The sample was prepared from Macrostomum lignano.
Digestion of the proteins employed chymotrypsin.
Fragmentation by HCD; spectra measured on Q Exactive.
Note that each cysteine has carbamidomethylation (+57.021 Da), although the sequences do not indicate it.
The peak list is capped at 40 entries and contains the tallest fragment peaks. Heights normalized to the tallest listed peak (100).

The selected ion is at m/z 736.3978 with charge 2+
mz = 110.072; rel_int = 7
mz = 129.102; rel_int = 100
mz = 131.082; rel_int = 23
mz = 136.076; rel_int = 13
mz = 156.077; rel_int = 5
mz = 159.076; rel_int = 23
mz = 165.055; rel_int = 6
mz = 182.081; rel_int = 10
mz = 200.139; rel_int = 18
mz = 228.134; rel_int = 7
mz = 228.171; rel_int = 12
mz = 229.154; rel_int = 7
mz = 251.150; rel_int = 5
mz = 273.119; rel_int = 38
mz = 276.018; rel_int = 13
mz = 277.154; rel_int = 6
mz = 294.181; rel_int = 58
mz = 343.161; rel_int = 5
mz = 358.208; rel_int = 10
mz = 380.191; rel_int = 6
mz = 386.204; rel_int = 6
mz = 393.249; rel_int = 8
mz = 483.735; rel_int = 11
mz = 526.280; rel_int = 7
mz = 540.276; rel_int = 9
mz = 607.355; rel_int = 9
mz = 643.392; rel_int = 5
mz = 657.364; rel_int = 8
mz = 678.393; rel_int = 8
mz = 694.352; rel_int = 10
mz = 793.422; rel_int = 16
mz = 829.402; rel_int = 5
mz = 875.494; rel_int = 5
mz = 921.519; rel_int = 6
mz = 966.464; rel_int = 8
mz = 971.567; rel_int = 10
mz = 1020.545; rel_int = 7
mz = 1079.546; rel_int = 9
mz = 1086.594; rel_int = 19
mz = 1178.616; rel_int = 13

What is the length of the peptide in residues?
Residues: 13.

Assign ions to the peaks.
ion	m/z
y2 +KF	294.18
y3 +V	393.25
y5 +HL	643.39
y8 +AKE	971.57
y9 +D	1086.59
y11 2+ +NI	657.36
b2 +SA	159.08
b3 +N	273.12
b4 +I	386.20
b8	829.40
b9 +H	966.46
b9 2+	483.74
b10 +L	1079.55
b10 2+	540.28
b11 +V	1178.62
y2-NH3	277.15
a2	131.08
a4	358.21
AK internal	200.14
NI internal	228.13
VK internal	228.17
HL internal	251.15
NID internal	343.16
EHL internal	380.19
imm. H	110.07

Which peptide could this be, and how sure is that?
SANIDAKEHLVKF
Confidence: very strong

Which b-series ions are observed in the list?
b2, b3, b4, b8, b9, b10 and b11.

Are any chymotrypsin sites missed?
1, namely after L10.

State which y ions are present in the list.
y2, y3, y5, y8, y9 and y11.

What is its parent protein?
VWFD domain-containing protein (A0A1I8H5S9), residues 2124 to 2136; the same sequence is also encoded elsewhere (other genes: 3).